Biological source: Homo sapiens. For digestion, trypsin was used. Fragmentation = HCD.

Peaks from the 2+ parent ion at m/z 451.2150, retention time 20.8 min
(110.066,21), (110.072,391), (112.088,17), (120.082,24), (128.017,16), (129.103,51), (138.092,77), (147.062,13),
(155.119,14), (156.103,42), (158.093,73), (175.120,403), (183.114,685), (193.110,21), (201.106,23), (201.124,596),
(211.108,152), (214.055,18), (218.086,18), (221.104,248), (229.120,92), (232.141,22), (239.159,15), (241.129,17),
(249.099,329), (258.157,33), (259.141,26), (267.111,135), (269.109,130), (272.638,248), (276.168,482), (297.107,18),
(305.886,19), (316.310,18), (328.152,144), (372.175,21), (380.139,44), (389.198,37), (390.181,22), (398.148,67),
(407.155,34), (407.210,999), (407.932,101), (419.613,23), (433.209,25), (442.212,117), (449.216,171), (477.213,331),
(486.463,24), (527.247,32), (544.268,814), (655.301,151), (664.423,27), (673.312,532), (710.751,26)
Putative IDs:
#1 EVEHMTR - 0.99
Modified residues: none | Calculated monoisotopic mass: 900.4124 Da | Mass error: +3.4 ppm | Cleavages seen: 5 of 6 | Species: Homo sapiens | Measured neutral mass: 900.415 Da | Order not fixed by the main ion series: E1-V2
Fragment annotation:
ion	m/z
H immonium	110.072
R-NH3 immonium	112.088
y1-NH3	158.093
y1	175.120
a2	201.124
b2-H2O	211.108
b2	229.120
EH-H2O internal	249.099
y2-H2O	258.157
y2-NH3	259.141
EH internal	267.111
HM internal	269.109
y4++	272.638
y2	276.168
y5-H2O++	328.152
EHM-H2O internal	380.139
y3-H2O	389.198
y3-NH3	390.181
EHM internal	398.148
y3	407.210
p-H2O++	442.212
b4-H2O	477.213
y4-NH3	527.247
y4	544.268
y5-H2O	655.301
y5	673.312